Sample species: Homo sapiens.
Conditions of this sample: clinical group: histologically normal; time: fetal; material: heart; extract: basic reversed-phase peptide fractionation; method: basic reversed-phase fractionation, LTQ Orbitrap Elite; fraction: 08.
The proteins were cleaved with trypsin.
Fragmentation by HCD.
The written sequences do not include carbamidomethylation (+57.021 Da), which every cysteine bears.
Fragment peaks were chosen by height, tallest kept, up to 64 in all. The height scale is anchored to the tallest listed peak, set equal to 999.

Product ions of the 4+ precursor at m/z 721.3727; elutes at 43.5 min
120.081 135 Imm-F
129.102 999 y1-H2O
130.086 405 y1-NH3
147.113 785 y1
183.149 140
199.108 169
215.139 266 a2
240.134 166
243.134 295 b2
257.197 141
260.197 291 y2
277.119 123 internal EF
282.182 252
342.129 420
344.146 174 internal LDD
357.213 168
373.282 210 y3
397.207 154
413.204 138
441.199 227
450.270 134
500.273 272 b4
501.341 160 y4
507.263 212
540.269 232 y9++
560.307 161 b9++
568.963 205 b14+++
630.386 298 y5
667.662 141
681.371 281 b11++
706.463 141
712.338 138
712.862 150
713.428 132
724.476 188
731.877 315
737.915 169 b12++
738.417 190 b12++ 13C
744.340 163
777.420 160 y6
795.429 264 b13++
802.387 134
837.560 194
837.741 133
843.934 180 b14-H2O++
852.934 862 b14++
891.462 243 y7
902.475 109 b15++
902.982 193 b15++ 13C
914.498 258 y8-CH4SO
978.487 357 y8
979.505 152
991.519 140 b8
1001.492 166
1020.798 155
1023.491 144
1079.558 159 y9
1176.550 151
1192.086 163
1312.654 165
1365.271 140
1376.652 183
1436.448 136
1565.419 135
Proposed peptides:
- LEKEKSEFKLELDDVTSNM(+15.99)EQIIK (99%)
Mods: oxidation on M19 | Precursor neutral mass: 2881.462 Da | Residues whose order the peaks leave open: L1-E2, K3-E4, K5-F8, L10-E11